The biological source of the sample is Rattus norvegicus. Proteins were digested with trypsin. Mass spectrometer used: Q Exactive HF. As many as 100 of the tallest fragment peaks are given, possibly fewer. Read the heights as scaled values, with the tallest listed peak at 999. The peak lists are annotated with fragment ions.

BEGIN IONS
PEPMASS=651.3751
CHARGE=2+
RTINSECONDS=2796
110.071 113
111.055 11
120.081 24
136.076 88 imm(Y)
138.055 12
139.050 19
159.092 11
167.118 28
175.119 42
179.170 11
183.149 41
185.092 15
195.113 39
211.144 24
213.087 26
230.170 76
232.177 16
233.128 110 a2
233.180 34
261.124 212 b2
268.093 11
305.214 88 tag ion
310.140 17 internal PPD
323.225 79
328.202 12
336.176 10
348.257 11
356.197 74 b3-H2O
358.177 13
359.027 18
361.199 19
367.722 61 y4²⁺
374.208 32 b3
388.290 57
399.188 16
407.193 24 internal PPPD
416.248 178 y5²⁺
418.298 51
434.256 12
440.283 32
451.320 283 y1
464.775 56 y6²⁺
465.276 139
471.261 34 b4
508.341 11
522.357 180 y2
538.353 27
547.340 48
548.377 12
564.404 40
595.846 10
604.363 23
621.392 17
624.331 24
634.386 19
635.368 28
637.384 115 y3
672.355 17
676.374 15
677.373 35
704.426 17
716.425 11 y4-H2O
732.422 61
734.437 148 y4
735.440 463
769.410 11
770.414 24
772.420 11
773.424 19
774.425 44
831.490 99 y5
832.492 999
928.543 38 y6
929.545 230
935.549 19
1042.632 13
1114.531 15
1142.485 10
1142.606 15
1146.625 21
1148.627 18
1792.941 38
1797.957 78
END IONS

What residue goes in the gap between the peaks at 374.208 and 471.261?
Gap 97.053: proline (P), residue mass 97.053.

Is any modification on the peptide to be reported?
Yes. To report: a TMTpro tag on K9.

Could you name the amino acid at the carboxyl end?
Lysine (K).

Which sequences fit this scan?
#1 YPIPPPDAK[TMTpro] [99%]

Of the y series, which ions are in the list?
y1, y2, y3, y4, y5 and y6.

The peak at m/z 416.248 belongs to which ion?
The ion observed at m/z 416.248 is y5²⁺. It represents the last 5 residues (PPDAK), charge 2+.

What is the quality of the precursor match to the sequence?
Error +0.4 ppm vs. calculated m/z 651.3749.